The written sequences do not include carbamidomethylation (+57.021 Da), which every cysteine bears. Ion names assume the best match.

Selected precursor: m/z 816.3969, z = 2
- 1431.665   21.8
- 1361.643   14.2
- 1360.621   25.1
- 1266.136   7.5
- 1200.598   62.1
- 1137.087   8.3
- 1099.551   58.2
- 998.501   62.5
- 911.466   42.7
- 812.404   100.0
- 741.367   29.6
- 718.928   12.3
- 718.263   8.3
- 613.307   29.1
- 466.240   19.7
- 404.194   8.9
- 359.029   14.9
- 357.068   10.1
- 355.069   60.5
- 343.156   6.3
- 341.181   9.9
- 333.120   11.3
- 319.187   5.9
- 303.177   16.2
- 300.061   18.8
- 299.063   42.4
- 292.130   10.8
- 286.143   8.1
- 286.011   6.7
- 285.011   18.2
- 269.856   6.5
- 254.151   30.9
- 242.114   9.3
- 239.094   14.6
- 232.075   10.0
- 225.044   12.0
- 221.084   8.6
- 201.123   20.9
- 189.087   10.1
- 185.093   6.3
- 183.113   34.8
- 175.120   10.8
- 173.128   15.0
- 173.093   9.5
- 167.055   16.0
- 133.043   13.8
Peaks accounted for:
- y1 +R, 175.120
- y2 +Q, 303.177
- y3 +Y, 466.240
- y4 +F, 613.307
- y5 +Q, 741.367
- y6 +A, 812.404
- y7 +V, 911.466
- y8 +S, 998.501
- y9 +T, 1099.551
- y10 +T, 1200.598
- y11 +C, 1360.621
- y12 +A, 1431.665
- b2 +VT, 201.123
- b2-H2O, 183.113
- b3-H2O, 254.151
- a2, 173.128
- int. TA, 173.093
- int. TS, 189.087
- int. AC, 232.075
- int. YQ, 292.130
- int. TAC, 333.120
- imm. C(cam), 133.043
Proposed peptides:
1. VTACTTSVAQFYQR (99%)
Modifications: only the fixed ones
Elemental formula: C70H110N20O23S
Monoisotopic mass: 1630.7773 Da
Explained intensity: 66%
Species: Dictyostelium discoideum
Measured neutral mass: 1630.779 Da
Order not shown by the fragments: V1-T2

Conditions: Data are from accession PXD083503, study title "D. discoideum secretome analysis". The sample was taken from Dictyostelium discoideum. Sample conditions: material: culture supernatant (secretome); treatment: starvation; time: 6 h; medium: phosphate buffer-sorbitol with 100 µM CaCl2. The sample was digested using trypsin. Source instrument: Q Exactive.